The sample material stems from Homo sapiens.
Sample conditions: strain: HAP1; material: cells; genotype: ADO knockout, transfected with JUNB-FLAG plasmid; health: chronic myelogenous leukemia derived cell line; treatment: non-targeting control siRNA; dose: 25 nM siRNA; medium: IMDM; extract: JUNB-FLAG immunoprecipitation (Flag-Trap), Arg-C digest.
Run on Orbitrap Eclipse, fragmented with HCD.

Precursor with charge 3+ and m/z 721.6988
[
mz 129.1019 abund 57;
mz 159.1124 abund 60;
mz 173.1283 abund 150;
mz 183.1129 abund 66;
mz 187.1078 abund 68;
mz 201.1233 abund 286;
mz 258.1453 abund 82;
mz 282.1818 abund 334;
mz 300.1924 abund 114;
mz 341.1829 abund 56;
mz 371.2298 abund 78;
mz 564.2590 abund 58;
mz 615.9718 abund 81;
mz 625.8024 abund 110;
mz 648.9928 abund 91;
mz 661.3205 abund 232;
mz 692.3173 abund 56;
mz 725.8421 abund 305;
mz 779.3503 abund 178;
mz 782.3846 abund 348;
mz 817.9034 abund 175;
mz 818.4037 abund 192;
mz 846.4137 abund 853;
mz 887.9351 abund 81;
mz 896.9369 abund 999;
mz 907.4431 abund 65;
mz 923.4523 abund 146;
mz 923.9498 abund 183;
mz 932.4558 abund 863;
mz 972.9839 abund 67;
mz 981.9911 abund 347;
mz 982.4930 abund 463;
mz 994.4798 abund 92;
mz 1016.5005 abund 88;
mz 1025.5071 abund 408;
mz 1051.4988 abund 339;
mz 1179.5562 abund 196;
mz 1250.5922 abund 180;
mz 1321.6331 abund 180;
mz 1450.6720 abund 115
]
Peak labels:
* 564.2590 = y4
* 692.3173 = y5 +Q
* 779.3503 = y6 +S
* 907.4431 = y7 +K
* 994.4798 = y8 +S
* 1051.4988 = y9 +G
* 1179.5562 = y10 +Q
* 1250.5922 = y11 +A
* 625.8024 = y11++
* 1321.6331 = y12 +A
* 661.3205 = y12++
* 1450.6720 = y13 +E
* 725.8421 = y13++
* 782.3846 = y14++ +L
* 817.9034 = y15++ +A
* 846.4137 = y16++ +G
* 896.9369 = y17++ +T
* 932.4558 = y18++ +A
* 981.9911 = y19++ +V
* 1025.5071 = y20++ +S
* 201.1233 = b2 +IS
* 300.1924 = b3 +V
* 371.2298 = b4 +A
* 887.9351 = y17-H2O++
* 923.4523 = y18-H2O++
* 923.9498 = y18-NH3++
* 972.9839 = y19-H2O++
* 1016.5005 = y20-H2O++
* 183.1129 = b2-H2O
* 282.1818 = b3-H2O
* 173.1283 = a2
* 159.1124 = internal SV-CO
* 187.1078 = internal SV
* 258.1453 = internal SVA
* 818.4037 = y15++ 13C
* 982.4930 = y19++ 13C
Leading candidate: ISVATGALEAAQGSKSQC(cam)QTR [99%]
Formula: C87H151N29O33S | Protein: Host cell factor 1 (HCFC1, P51610) | Protein's organism: Homo sapiens | Precursor neutral mass: 2162.075 Da